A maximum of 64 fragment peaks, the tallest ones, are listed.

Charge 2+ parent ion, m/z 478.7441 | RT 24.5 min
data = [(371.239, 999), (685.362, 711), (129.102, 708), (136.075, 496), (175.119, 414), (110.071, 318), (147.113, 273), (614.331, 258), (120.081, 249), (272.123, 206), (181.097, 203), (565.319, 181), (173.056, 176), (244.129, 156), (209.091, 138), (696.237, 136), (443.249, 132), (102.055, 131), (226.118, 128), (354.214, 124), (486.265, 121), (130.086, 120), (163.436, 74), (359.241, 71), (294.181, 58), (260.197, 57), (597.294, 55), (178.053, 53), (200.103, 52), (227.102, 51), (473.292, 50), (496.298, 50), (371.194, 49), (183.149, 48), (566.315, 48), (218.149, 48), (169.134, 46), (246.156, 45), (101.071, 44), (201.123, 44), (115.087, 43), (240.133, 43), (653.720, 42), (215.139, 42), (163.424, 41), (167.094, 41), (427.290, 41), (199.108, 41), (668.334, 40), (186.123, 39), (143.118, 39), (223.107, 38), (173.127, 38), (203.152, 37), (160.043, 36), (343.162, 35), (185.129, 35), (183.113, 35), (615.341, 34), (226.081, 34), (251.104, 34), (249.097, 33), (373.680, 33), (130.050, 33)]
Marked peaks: 175.119 is y1; 371.239 is y3; 486.265 is y4; 614.331 is y5; 685.362 is y6; 173.056 is b2; 272.123 is b3; 343.162 is b4; 354.214 is y3-NH3; 597.294 is y5-NH3; 668.334 is y6-NH3; 244.129 is a3; 200.103 is AQ internal; 101.071 is imm(Q)
Proposed sequence: DGVAQDPVR
Reliability: 0.99
Modified residues: none
Elemental formula: C39H65N13O15
Theoretical neutral mass: 955.4723 Da
Intensity explained: 41%
Bonds covered: 6 of 8
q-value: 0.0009
Stretches of unproven order: D1-G2, P7-V8

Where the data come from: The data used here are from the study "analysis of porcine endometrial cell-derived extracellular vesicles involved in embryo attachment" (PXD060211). Organism(s): Sus scrofa domesticus. Recorded for this sample: strain: primary endometrial cells; material: extracellular vesicles from cell culture medium; medium: DMEM without fetal bovine serum. The protease here was trypsin. Run on Q Exactive.